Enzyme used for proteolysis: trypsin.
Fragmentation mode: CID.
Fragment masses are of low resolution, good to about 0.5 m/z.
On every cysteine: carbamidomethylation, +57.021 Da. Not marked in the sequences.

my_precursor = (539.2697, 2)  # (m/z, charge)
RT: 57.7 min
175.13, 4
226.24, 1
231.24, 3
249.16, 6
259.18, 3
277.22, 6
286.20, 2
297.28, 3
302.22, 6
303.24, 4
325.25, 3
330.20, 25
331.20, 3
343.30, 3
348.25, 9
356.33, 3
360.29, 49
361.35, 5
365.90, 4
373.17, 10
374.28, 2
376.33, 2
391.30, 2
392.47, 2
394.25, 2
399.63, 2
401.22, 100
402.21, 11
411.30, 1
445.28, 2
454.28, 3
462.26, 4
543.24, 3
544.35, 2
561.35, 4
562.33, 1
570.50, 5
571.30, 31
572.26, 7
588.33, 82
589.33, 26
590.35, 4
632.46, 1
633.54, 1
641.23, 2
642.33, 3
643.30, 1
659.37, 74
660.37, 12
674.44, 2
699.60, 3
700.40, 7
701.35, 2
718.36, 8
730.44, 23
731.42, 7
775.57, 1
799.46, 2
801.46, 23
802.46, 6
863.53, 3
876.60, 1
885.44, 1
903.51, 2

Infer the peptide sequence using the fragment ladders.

The precursor's neutral mass is 1076.525 Da, given m/z 539.2697 and charge 2+.

y series, reading in from the C-terminus, initial value water plus a proton (19.018):
y1 175.13: +156.11 = R
y2 303.24: +128.11 = K/Q
y3 360.29: +57.05 = G
y5 588.33: +228.04 = possibly D + L/I, or E + V, or M + P, or N + N
y6 659.37: +71.04 = A
y7 730.44: +71.07 = A
y8 801.46: +71.02 = A
From the end of the y ladder to the whole peptide (MH+): 276.07 = possibly E + F, or E + M(+15.99), or L/I + Y

b ions read from the N-terminal end; the starting point is a proton (1.007):
b2 277.22: +276.21 = possibly E + F, or E + M(+15.99), or L/I + Y
b3 348.25: +71.03 = A
b(n) 718.36: +370.11 = a gap, left open
b(n) 903.51: +185.15 = possibly A + N, or G + K/Q
The last b ion falls 156.01 short of MH+ minus water, which corresponds to R

What the steps support is (276.21 Da)AAA(228.04 Da)G(K/Q)R; they leave the rest open.

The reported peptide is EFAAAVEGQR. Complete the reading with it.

Gap 276.21 -> EF (276.111)
Gap 228.04 -> VE (228.111)
Its calculated mass is 1076.525 Da, and the precursor gives 1076.525.

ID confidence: firm, 99%
Peak labels: 175.13 [y1]; 303.24 [y2]; 360.29 [y3]; 588.33 [y5]; 659.37 [y6]; 730.44 [y7]; 365.90 [y7^2]; 801.46 [y8]; 277.22 [b2]; 348.25 [b3]; 718.36 [b7]; 903.51 [b9]; 343.30 [y3-NH3]; 642.33 [y6-NH3]; 259.18 [b2-H2O]; 330.20 [b3-H2O]; 700.40 [b7-H2O]; 249.16 [a2]; 462.26 [a5]; 561.35 [a6]; 401.22 [b4-H2O or y8^2]; 571.30 [b6-H2O or y5-NH3]; 361.35 [y3 M+1]; 643.30 [y6-NH3 M+1]; 660.37 [y6 M+1]; 701.35 [b7-H2O M+1]; 731.42 [y7 M+1]; 802.46 [y8 M+1]